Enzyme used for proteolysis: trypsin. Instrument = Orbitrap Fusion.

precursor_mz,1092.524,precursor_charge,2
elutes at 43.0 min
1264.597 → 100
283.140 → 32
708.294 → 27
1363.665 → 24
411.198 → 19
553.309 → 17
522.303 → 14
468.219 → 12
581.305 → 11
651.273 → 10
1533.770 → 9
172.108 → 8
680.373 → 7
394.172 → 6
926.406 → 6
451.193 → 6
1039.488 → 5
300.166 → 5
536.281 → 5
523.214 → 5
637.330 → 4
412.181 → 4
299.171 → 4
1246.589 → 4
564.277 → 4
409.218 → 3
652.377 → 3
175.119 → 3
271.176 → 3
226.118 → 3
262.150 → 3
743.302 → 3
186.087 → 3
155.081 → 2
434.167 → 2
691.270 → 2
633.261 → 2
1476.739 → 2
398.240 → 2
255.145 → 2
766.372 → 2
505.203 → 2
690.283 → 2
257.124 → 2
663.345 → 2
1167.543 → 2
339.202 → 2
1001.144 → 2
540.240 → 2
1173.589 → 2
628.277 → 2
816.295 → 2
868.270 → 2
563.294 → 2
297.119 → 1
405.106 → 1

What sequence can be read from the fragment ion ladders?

The 2+ precursor at m/z 1092.524 corresponds to a neutral mass of 2183.033 Da.

y series, reading in from the C-terminus, initial value water plus a proton (19.018):
y1 175.119: +156.101 = R
y2 262.150: +87.031 = S
y3 409.218: +147.068 = F
y4 522.303: +113.085 = L/I
y5 637.330: +115.027 = D
y6 766.372: +129.042 = E
y7 926.406: +160.034 = C(+57.02)
y8 1039.488: +113.082 = L/I
y9 1167.543: +128.055 = Q
y10 1264.597: +97.054 = P
y11 1363.665: +99.068 = V
y12 1476.739: +113.074 = L/I
y13 1533.770: +57.031 = G
What remains between the final y ion and the whole peptide (MH+)? 650.27 = a gap, not read here

Here is the b series, read from the N-terminus and starting from a proton (1.007):
b? 523.214: +522.207 = a gap, not read here
b? 651.273: +128.059 = Q
b? 708.294: +57.021 = G

Together the steps give [gap 522.207]QGLVPQLC(cam)EDLFSR, with each open stretch written as its mass. Read L as L or I.

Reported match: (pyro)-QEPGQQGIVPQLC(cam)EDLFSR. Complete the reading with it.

(pyro)-QEPGQ weighs 522.207, for the gap of 522.207.
The whole peptide comes to 2183.032 Da, against 2183.033 measured.

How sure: almost certain, 99%
Labelled peaks: 1264.597 [y10], 283.140 [internal PGQ], 708.294 [b7], 1363.665 [y11], 411.198 [internal PGQQ], 522.303 [y4], 468.219 [internal PGQQG], 581.305 [internal PGQQGI], 651.273 [b6], 1533.770 [y13], 926.406 [y7], 1039.488 [y8], 523.214 [b5], 637.330 [y5], 412.181 [internal EPGQ], 299.171 [internal QGI], 1246.589 [y10-H2O], 409.218 [y3], 175.119 [y1], 226.118 [internal PQ], 262.150 [y2], 743.302 [internal PQLC(cam)ED], 186.087 [internal GQ], 155.081 [internal PG], 691.270 [b7-NH3], 633.261 [b6-H2O], 1476.739 [y12], 398.240 [internal QGIV], 766.372 [y6], 505.203 [b5-H2O], 690.283 [b7-H2O], 257.124 [internal QQ], 1167.543 [y9], 339.202 [internal PQL], 628.277 [internal PQLC(cam)E], 405.106 [internal C(cam)ED]